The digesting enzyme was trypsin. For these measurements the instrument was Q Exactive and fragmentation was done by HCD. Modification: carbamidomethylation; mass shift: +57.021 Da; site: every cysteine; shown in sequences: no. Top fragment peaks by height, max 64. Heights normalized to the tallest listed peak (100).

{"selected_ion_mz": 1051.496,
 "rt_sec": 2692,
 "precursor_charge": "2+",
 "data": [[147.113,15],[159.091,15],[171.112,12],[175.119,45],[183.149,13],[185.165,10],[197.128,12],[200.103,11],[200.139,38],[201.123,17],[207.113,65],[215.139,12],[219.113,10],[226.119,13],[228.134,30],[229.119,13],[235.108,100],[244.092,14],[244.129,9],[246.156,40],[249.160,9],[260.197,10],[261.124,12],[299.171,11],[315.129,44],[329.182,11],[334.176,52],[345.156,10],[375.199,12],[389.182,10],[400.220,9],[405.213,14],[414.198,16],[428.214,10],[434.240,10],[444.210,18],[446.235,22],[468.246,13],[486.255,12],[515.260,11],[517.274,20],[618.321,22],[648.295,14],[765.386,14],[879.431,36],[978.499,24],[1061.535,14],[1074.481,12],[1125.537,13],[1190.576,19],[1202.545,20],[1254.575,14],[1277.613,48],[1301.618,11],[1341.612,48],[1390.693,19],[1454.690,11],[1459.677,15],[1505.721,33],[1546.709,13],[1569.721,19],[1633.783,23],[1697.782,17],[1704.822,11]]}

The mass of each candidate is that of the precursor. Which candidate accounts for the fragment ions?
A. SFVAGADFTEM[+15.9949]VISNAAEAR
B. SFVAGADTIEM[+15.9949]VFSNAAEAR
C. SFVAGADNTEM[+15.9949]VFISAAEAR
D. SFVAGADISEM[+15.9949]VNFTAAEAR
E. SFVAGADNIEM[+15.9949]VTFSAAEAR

SFVAGADISEM[+15.9949]VNFTAAEAR, option D. The b and y ion matches total 12 for A, 12 for B, 12 for C, 19 for D and 12 for E.

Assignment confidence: very strong, 99%
Annotation: int VA (171.11) | y1 (175.12) | int AGA (200.10) | int IS (201.12) | a2 (207.11) | int TAA-H2O (226.12) | int VAG (228.13) | int DI (229.12) | b2 (235.11) | int GAD (244.09) | int TAA (244.13) | y2 (246.16) | int VAGA (299.17) | int AGAD (315.13) | b3 (334.18) | y3 (375.20) | b4 (405.21) | y4 (446.24) | b6-H2O (515.26) | y5 (517.27) | y6 (618.32) | b7 (648.30) | y7 (765.39) | y8 (879.43) | y9 (978.50) | y10-CH4SO (1061.54) | y10 (1125.54) | y11-CH4SO (1190.58) | y11 (1254.58) | y12-CH4SO (1277.61) | y12 (1341.61) | y13-CH4SO (1390.69) | y13 (1454.69) | y14-CH4SO (1505.72) | y14 (1569.72) | y16-CH4SO (1633.78) | y16 (1697.78) | y17-CH4SO (1704.82)